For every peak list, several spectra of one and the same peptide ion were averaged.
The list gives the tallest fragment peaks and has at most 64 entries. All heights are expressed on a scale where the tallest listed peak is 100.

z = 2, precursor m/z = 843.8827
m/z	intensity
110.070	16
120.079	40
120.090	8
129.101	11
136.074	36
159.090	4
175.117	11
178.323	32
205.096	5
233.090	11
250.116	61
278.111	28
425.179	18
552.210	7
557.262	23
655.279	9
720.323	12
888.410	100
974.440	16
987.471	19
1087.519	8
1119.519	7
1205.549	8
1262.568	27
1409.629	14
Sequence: NYFGSMVPAYHGESK
Est. probability: 0.99
Other candidates: nothing close
Mods: none | Share of listed intensity explained: 80% | Bonds covered: 7 of 14 | Protein's organism: Escherichia coli
Marked peaks:
immonium H: 110.070
immonium F: 120.079
y1-H2O: 129.101
immonium Y: 136.074
int FG: 205.096
a2: 250.116
b2: 278.111
b3: 425.179
y5: 557.262
int PAYHGE: 655.279
y6: 720.323
y8: 888.410
y9: 987.471
y11: 1205.549
y12: 1262.568
y13: 1409.629

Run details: Origin (species): Escherichia coli. Fragmentation technique: HCD.